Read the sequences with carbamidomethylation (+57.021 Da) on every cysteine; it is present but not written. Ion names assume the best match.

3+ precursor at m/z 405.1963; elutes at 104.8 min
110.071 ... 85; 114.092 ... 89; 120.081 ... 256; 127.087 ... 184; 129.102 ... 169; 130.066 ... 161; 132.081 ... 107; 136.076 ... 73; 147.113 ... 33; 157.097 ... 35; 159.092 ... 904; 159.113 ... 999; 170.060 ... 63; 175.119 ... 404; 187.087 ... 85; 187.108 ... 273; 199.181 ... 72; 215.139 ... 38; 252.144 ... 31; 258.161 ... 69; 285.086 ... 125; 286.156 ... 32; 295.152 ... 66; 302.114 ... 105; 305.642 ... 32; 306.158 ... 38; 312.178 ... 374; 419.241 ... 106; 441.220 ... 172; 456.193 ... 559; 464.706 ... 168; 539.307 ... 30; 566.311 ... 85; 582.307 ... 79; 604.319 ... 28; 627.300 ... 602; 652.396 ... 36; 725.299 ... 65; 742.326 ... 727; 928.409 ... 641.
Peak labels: 110.071 (imm(H)); 159.092 (imm(W)); 159.113 (a2); 175.119 (y1); 187.108 (b2); 258.161 (internal-VW-CO); 286.156 (internal-VW); 295.152 (y2-NH3); 302.114 (internal-WD); 305.642 (y4-NH3(2+)); 312.178 (y2); 441.220 (y3); 456.193 (y6-NH3(2+)); 464.706 (y6(2+)); 627.300 (y4); 725.299 (y5-NH3); 742.326 (y5); 928.409 (y6)
First choice: VSVWDWEHR
Chance of being right: 99%
Modifications: none; Formula: C56H76N16O15; Monoisotopic mass: 1212.5676 Da; Precursor error: -0.4 ppm; Measured neutral mass: 1212.567 Da; Stretches of unproven order: V1-S2

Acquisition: Proteins were proteolysed with trypsin. The mass spectrometer used for acquisition was Q Exactive.